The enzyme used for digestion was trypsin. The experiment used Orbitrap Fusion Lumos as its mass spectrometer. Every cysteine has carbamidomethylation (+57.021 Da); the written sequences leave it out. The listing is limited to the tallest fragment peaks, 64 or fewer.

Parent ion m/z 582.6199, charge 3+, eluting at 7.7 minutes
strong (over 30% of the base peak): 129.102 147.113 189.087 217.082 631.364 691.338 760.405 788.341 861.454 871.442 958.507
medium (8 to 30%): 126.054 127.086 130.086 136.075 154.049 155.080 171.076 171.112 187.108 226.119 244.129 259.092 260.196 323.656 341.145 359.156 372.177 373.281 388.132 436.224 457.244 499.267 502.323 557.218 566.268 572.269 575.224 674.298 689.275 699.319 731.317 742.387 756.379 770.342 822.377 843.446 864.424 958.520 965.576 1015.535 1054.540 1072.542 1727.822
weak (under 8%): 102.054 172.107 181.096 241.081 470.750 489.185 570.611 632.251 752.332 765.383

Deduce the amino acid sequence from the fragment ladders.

The precursor ion at m/z 582.6199 carries charge 3+, so its neutral mass is 1744.838 Da.

With water plus a proton (19.018) as the starting point, the y ladder from the C-terminus reads:
y1 147.113: +128.095 = K
y2 260.196: +113.083 = L/I
y3 373.281: +113.085 = L/I
y4 502.323: +129.042 = E
y5 631.364: +129.041 = E
y6 760.405: +129.041 = E
y7 861.454: +101.049 = T
y8 958.507: +97.053 = P
y9 1015.535: +57.028 = G
y10 1072.542: +57.007 = G
Beyond the last y ion, up to the whole peptide (MH+): 673.30 = a stretch that the mass alone does not identify

The b ladder begins at 1.007 (a proton) and is read from the N-terminus:
b2 217.082: +216.075 = a gap that fits D + T, or E + S (order open)
b? 575.224: +358.142 = a stretch that the mass alone does not identify
b? 674.298: +99.074 = V
b? 731.317: +57.019 = G
b? 788.341: +57.024 = G

From these steps alone: [216.075 Da][358.142 Da]VGGPTEEELLK. L stands for leucine or isoleucine, which have the same mass.

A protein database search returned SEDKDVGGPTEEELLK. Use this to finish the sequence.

Gap 216.075 -> SE (216.075)
Gap 358.142 -> DKD (358.149)
Peptide mass: 1744.837 Da (calculated).

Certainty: 99%
Fragment ions:
m/z 147.11: y1
m/z 260.20: y2
m/z 373.28: y3
m/z 502.32: y4
m/z 631.36: y5
m/z 760.41: y6
m/z 861.45: y7
m/z 958.51: y8
m/z 1015.54: y9
m/z 1072.54: y10
m/z 765.38: y14²⁺
m/z 217.08: b2
m/z 575.22: b5
m/z 674.30: b6
m/z 731.32: b7
m/z 788.34: b8
m/z 129.10: y1-H2O
m/z 130.09: y1-NH3
m/z 843.45: y7-H2O
m/z 470.75: y8-H2O²⁺
m/z 499.27: y9-H2O²⁺
m/z 1054.54: y10-H2O
m/z 756.38: y14-H2O²⁺
m/z 557.22: b5-H2O
m/z 189.09: a2
m/z 127.09: int. GP-CO
m/z 155.08: int. GP
m/z 241.08: int. EE-H2O
m/z 244.13: int. DK
m/z 259.09: int. EE
m/z 359.16: int. DKD
m/z 372.18: int. EEL
m/z 388.13: int. EEE
m/z 489.19: int. TEEE
m/z 699.32: int. PTEEEL
m/z 102.05: immonium E